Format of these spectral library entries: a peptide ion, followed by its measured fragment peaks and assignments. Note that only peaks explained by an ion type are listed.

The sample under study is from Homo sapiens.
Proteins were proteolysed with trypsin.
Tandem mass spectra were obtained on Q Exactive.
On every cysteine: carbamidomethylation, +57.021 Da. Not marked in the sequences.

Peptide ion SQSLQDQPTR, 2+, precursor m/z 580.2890
175.119 357 y1
199.072 210 b2-NH3
216.097 548 b2
303.130 254 b3
501.278 366 y4
616.302 394 y5
857.448 352 y7
944.481 999 y8
Confidence: 0.99

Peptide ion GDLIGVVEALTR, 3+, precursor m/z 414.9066
157.097 77 internal-GV
171.113 61 internal-IG
173.055 64 b2
175.119 353 y1
199.180 198 internal-LI-CO
201.087 70 internal-EA
201.123 171 internal-DL-CO
227.175 103 internal-LI
229.118 189 internal-DL
259.139 161 y2-NH3
270.179 72 internal-IGV
276.166 380 y2
284.196 95 internal-LIG
286.139 192 b3
300.155 64 internal-VEA
385.207 69 internal-GVVE
389.249 388 y3
460.287 983 y4
527.317 83 y10-NH3 2+
555.310 83 b6
571.318 216 y5-H2O
589.330 999 y5
688.397 362 y6
844.490 303 y8
Confidence: 0.99